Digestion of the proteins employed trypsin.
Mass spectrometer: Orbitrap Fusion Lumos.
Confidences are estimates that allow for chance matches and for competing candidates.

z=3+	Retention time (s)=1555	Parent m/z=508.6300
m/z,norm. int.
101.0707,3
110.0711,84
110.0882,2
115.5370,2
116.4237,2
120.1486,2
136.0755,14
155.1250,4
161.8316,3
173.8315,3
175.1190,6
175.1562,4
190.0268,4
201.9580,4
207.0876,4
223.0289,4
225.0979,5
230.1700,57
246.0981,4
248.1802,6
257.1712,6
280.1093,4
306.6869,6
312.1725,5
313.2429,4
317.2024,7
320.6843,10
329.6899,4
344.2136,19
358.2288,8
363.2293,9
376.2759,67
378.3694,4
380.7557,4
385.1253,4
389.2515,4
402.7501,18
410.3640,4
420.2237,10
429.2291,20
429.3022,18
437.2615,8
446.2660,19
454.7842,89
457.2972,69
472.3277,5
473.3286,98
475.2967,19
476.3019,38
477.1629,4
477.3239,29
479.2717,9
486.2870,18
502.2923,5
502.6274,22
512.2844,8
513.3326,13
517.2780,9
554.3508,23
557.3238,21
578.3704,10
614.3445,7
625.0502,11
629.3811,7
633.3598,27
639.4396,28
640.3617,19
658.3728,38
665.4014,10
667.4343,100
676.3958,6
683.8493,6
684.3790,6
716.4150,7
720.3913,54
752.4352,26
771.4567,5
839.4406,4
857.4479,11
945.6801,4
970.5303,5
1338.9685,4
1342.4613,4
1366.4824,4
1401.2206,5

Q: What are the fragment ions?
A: 376.2759 -> y1+, 473.3286 -> y2+, 633.3598 -> y3+, 720.3913 -> y4+, 857.4479 -> y5+, 429.2291 -> y5++, 970.5303 -> y6+, 344.2136 -> b1+, 457.2972 -> b2+, 554.3508 -> b3+, 667.4343 -> b4+, 402.7501 -> b5++, 446.2660 -> b6++, 839.4406 -> y5-H2O+, 420.2237 -> y5-H2O++, 437.2615 -> b6-H2O++, 517.2780 -> b7-H2O++, 429.3022 -> a2+, 639.4396 -> a4+, 502.6274 -> prec-H2O+++, 207.0876 -> int(HS-H2O), 225.0979 -> int(HS), 110.0711 -> immonium H, 230.1700 -> tag ion

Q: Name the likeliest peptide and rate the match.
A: (tmt)-NIPIHSC(cam)PK(tmt) (very strong)

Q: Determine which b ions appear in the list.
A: b1, b2, b3, b4, b5 and b6.

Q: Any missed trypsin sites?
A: There are none.